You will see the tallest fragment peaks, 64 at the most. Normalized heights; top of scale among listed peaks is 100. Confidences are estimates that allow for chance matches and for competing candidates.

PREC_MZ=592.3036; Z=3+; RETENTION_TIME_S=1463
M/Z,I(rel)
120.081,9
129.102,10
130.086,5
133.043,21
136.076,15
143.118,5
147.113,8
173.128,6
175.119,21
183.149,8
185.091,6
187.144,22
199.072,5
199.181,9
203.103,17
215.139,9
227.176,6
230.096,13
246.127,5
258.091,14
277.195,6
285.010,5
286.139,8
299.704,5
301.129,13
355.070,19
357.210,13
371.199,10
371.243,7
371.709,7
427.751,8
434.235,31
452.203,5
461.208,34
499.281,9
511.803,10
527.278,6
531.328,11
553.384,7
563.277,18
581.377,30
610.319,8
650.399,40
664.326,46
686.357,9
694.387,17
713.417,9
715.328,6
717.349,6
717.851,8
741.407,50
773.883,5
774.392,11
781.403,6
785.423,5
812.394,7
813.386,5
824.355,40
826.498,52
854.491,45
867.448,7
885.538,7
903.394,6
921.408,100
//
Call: TIRPIC(cam)LPC(cam)TEGTTR
Match probability: 0.99
Other possibilities: nothing close
Modifications: carbamidomethylation on C6 and carbamidomethylation on C9; Calculated monoisotopic mass: 1773.8866 Da; Error: +1.3 ppm; Matched intensity: 64%; Cleavages seen: 10 of 14; Species: Homo sapiens; Neutral mass: 1773.889 Da; Residues whose order the peaks leave open: T1-I2, P4-I5, G12-T14
Interpreted peaks:
y1: 175.119
y4: 434.235
y5: 563.277
y6: 664.326
y7: 824.355
y8: 921.408
y8^2: 461.208
b2: 215.139
b3: 371.243
b5: 581.377
b6: 741.407
b7: 854.491
b7^2: 427.751
y8-H2O: 903.394
y8-H2O^2: 452.203
a2: 187.144
a5: 553.384
a6: 713.417
a7: 826.498
int. TT-H2O: 185.091
int. TT: 203.103
int. PC(cam)-CO: 230.096
int. PC(cam): 258.091
int. RPIC(cam): 527.278
C(cam) immonium: 133.043

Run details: Sample from Homo sapiens. Sample conditions: material: serum; clinical group: HLA-conferred type 1 diabetes risk; time: time of delivery. Digestion of the proteins employed trypsin. How were the spectra acquired? On Q Exactive HF, using HCD.